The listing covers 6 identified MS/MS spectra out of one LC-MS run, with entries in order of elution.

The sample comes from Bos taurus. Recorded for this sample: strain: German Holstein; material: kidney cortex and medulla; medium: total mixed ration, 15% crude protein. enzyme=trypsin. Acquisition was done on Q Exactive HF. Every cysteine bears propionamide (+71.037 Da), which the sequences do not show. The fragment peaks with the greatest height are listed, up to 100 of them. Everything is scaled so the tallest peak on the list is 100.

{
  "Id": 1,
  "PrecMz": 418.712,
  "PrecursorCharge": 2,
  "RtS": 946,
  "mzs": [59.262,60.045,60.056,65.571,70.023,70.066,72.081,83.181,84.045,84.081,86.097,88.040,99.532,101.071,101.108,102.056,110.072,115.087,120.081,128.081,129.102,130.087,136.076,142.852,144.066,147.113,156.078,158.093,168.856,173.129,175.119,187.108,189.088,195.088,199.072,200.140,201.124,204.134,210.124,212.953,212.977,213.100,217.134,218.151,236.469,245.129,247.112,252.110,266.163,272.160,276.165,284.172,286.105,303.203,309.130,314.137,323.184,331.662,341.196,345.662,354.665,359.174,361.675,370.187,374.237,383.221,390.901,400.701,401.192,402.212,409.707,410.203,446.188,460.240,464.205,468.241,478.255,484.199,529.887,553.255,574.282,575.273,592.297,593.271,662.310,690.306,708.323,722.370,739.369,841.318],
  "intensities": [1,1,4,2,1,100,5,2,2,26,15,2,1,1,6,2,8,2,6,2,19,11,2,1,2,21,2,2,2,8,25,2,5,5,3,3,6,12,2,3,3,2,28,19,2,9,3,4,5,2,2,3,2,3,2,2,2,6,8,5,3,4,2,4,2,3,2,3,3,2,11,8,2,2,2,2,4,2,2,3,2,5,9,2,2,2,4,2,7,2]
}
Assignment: PFNHGHK
Assignment confidence: firm, 99%
Ions assigned: 70.066 = P immonium | 84.081 = K-NH3 immonium | 101.108 = K immonium | 110.072 = H immonium | 120.081 = F immonium | 129.102 = y1-H2O | 130.087 = y1-NH3 | 147.113 = y1 | 195.088 = int HG | 217.134 = a2 | 245.129 = b2 | 252.110 = int NH | 266.163 = y2-H2O | 284.172 = y2 | 309.130 = int NHG | 323.184 = y3-H2O | 341.196 = y3 | 345.662 = b6 2+ | 359.174 = b3 | 361.675 = y6-NH3 2+ | 370.187 = y6 2+ | 409.707 = parent-H2O 2+ | 410.203 = parent-NH3 2+ | 446.188 = int NHGH | 478.255 = y4 | 553.255 = b5 | 575.273 = y5-NH3 | 592.297 = y5 | 690.306 = b6 | 739.369 = y6

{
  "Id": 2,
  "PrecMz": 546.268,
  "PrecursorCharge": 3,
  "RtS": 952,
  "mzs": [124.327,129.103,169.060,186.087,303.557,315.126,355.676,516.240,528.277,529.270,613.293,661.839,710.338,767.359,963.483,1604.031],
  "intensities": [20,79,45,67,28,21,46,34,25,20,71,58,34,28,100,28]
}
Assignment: ANEGSSKPVGPPPERD
Assignment confidence: good, 90%
Ions assigned: 169.060 = b2-NH3 | 186.087 = b2 | 315.126 = b3 | 355.676 = y6 2+ | 516.240 = y4 | 613.293 = y5 | 661.839 = y13 2+ | 710.338 = y6 | 767.359 = y7 | 963.483 = y9

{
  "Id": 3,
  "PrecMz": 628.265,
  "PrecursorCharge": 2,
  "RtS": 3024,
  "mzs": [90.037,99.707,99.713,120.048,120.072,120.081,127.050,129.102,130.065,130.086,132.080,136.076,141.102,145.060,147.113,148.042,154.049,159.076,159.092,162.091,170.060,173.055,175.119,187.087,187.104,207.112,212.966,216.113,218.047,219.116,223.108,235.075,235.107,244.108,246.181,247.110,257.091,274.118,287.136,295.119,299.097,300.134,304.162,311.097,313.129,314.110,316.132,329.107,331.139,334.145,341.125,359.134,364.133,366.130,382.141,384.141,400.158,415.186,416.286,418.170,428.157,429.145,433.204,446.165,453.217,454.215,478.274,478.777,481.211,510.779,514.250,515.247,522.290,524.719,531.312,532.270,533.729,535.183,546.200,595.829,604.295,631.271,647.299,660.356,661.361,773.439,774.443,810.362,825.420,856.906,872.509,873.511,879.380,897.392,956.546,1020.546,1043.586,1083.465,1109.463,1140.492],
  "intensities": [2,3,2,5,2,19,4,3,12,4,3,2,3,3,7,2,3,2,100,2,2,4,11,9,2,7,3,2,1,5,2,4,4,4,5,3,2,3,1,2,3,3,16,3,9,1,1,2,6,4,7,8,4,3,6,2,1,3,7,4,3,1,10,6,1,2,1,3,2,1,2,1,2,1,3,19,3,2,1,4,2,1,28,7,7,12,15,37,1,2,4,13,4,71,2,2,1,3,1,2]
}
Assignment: N[+0.9840]GWSYDVEER
Assignment confidence: firm, 99%
Ions assigned: 136.076 = Y immonium | 145.060 = a2 | 159.092 = W immonium | 173.055 = b2 | 175.119 = y1 | 216.113 = int GW-CO | 244.108 = int GW | 274.118 = int WS | 287.136 = y2-NH3 | 304.162 = y2 | 331.139 = a3 | 341.125 = b3-H2O | 359.134 = b3 | 366.130 = int SYD | 418.170 = a4 | 428.157 = b4-H2O | 433.204 = y3 | 446.165 = b4 | 515.247 = y4-NH3 | 532.270 = y4 | 533.729 = y8-NH3 2+ | 647.299 = y5 | 810.362 = y6 | 879.380 = y7-H2O | 897.392 = y7 | 1083.465 = y8 | 1140.492 = y9

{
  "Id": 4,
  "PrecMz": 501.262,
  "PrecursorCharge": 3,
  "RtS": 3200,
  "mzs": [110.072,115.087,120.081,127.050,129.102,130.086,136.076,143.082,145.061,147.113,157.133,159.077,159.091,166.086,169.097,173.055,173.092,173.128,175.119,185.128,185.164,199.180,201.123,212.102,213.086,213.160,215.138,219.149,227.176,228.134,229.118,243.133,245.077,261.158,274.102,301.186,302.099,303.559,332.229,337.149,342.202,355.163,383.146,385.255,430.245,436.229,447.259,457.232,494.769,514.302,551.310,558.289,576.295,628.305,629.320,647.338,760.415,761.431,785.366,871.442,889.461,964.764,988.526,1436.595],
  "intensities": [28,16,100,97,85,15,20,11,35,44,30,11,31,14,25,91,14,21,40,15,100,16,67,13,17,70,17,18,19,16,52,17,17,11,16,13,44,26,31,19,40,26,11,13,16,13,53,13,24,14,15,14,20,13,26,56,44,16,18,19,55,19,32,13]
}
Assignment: GDEVLVELAEN[+0.9840]GKK
Assignment confidence: firm, 99%
Ions assigned: 129.102 = y1-H2O | 130.086 = y1-NH3 | 145.061 = a2 | 147.113 = y1 | 173.055 = b2 | 274.102 = a3 | 302.099 = b3 | 332.229 = y3 | 342.202 = int EVL | 436.229 = y8-H2O 2+ | 447.259 = y4 | 457.232 = int DEVL | 494.769 = y9 2+ | 551.310 = y10 2+ | 558.289 = y5-H2O | 576.295 = y5 | 629.320 = y6-H2O | 647.338 = y6 | 760.415 = y7 | 889.461 = y8 | 988.526 = y9

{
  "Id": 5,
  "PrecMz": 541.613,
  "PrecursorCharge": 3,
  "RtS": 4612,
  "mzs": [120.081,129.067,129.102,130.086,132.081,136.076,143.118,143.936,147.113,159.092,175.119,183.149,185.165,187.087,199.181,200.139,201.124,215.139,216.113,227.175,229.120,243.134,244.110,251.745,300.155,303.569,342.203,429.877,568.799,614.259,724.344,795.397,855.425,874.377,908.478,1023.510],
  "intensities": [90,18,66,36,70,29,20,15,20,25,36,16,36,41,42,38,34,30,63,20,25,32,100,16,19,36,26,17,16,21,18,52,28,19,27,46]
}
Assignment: GWELIDLAEEYKR selected as M+1
Assignment confidence: firm, 99%
Ions assigned: 136.076 = Y immonium | 159.092 = W immonium | 175.119 = y1 | 216.113 = a2 | 244.110 = b2 | 300.155 = int DLA | 342.203 = int LID | 568.799 = y9 2+ | 795.397 = y6 | 908.478 = y7 | 1023.510 = y8

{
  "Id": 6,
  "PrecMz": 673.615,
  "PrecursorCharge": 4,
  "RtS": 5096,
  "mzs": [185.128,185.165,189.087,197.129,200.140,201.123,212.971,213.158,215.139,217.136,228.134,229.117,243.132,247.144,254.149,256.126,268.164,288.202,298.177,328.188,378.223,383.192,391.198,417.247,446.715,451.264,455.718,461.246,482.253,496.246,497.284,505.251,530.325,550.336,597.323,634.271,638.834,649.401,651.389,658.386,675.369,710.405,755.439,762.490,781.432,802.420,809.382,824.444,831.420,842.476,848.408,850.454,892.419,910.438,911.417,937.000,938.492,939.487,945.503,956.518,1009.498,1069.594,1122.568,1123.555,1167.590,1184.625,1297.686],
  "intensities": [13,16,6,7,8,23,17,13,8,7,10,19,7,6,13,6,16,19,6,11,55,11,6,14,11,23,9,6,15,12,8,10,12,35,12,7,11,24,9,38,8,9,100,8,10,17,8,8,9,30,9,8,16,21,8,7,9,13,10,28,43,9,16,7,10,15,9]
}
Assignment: KLDTM[+15.9949]GFTVLATVLDLNSPGALELR selected as M+1
Assignment confidence: firm, 99%
Ions assigned: 185.128 = int LA | 185.165 = int VL-CO | 200.140 = int LN-CO | 201.123 = int TV | 213.158 = int VL | 215.139 = int LE-CO | 228.134 = int LN | 229.117 = int LD | 243.132 = int LE | 288.202 = y2 | 328.188 = int VLD | 378.223 = y7 2+ | 417.247 = y3 | 446.715 = b8-H2O 2+ | 455.718 = b8 2+ | 496.246 = b9-H2O 2+ | 505.251 = b9 2+ | 530.325 = y4 | 597.323 = b11 2+ | 638.834 = b12-H2O 2+ | 658.386 = y6 | 755.439 = y7 | 802.420 = b15-H2O 2+ | 809.382 = b7 | 842.476 = y8 | 892.419 = b8-H2O | 910.438 = b8 | 938.492 = y9-H2O | 939.487 = y9-NH3 | 945.503 = b9-CH4SO | 956.518 = y9 | 1009.498 = b9 | 1069.594 = y10 | 1122.568 = b10 | 1167.590 = y11-NH3 | 1184.625 = y11 | 1297.686 = y12